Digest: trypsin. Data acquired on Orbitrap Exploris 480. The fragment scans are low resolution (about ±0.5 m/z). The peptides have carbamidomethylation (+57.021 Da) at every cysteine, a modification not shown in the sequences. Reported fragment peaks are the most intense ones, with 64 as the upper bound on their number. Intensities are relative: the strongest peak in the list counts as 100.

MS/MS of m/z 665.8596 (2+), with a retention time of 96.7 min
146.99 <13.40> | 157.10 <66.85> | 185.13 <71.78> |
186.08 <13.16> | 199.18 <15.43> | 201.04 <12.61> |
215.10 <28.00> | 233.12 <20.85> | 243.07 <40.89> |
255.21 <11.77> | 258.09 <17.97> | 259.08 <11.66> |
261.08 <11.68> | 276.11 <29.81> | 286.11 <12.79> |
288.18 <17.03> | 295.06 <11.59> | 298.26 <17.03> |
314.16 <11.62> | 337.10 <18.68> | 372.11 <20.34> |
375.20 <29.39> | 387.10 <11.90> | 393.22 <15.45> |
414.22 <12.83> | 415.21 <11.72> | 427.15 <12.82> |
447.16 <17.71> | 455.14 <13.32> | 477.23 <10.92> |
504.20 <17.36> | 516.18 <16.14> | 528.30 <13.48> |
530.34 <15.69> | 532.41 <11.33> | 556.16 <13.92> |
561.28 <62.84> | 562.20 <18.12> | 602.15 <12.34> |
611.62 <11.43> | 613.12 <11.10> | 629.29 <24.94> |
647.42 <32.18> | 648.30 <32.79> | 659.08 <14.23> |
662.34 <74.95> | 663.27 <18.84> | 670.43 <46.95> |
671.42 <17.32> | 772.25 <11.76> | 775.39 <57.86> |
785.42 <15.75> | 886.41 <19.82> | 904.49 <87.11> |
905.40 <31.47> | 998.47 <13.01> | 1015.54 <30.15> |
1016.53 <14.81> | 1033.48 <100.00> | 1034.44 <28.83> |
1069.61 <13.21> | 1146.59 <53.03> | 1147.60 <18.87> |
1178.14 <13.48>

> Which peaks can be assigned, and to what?
- 1033.48: y9
- 904.49: y8
- 662.34: y6
- 185.13: b2
- 157.10: a2
- 561.28: y5
- 775.39: y7
- 1146.59: y10
- 905.40: y8 isotope
- 276.11: y2
- 375.20: y3
- 1034.44: y9 isotope
- 886.41: y8-H2O
- 1147.60: y10 isotope
- 663.27: y6 isotope
- 562.20: y5 isotope
- 504.20: y4
- 298.26: b3
- 556.16: b5
- 528.30: a5
- 146.99: y1
- 427.15: b4

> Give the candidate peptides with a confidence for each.
ALIEELTGEVEK
Confidence: 0.99
Alternative assignments: none found

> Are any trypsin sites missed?
None present.